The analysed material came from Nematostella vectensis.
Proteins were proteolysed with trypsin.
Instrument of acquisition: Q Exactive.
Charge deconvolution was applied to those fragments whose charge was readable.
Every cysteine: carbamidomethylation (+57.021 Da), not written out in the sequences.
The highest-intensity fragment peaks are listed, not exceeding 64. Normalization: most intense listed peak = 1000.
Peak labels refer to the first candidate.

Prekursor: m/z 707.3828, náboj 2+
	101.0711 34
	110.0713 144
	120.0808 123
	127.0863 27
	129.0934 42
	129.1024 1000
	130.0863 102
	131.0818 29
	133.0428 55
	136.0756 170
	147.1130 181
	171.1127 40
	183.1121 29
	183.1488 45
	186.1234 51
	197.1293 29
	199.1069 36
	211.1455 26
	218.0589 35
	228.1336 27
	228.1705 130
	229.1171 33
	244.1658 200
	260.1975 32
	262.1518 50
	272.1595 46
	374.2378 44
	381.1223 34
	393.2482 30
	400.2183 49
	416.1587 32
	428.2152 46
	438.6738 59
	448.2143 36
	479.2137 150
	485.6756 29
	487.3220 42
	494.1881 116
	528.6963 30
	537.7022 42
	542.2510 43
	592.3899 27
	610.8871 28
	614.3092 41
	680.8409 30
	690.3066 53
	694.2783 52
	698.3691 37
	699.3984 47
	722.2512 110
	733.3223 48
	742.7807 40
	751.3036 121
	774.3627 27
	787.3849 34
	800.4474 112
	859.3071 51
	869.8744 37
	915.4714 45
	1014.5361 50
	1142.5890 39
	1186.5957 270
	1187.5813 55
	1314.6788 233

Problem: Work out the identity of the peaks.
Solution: 147.1130 y1 | 260.1975 y2 | 374.2378 y3 | 487.3220 y4 | 699.3984 y6 | 800.4474 y7 | 915.4714 y8 | 1014.5361 y9 | 1186.5957 y11 | 1314.6788 y12 | 228.1705 b2 | 400.2183 b4 | 614.3092 b6 | 129.1024 y1-H2O | 130.0863 y1-NH3 | 211.1455 b2-NH3 | 698.3691 p-H2O^2

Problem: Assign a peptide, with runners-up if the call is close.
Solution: VKGDVDTPDINLK - 99%